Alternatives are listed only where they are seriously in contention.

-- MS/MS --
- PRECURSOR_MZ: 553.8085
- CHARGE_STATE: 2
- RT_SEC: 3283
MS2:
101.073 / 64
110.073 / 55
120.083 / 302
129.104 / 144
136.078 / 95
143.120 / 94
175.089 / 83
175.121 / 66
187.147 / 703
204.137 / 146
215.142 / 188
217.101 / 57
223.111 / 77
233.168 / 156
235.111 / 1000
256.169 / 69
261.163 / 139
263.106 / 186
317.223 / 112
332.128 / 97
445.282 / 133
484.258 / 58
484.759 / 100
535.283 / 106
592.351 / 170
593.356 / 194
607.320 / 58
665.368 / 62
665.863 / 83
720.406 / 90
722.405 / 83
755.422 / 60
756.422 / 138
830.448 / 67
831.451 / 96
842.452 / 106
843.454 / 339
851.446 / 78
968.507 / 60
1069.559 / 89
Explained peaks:
129.104: a2
256.169: b3
607.320: y5
720.406: y6
851.446: y7
Assignment: GVVMILTDMK (highly likely, 90%)
Mods: none; Molecular formula: C48H87N11O14S2; Monoisotopic mass: 1105.5875 Da; Share of listed intensity explained: 7%; Bond coverage: 3 of 9; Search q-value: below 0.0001; Protein match: UDP-N-acetylenolpyruvoylglucosamine reductase (murB, A0A2R8A315); Protein positions: 77-86; Taxon: Carnobacterium divergens

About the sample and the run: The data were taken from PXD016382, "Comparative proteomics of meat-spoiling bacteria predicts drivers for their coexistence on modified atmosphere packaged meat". Experimental condition: material: bacterial cells; medium: meat simulation medium; time: exponential growth phase. The digestion used trypsin. Instrument: Q Exactive HF-X (fragmentation by HCD).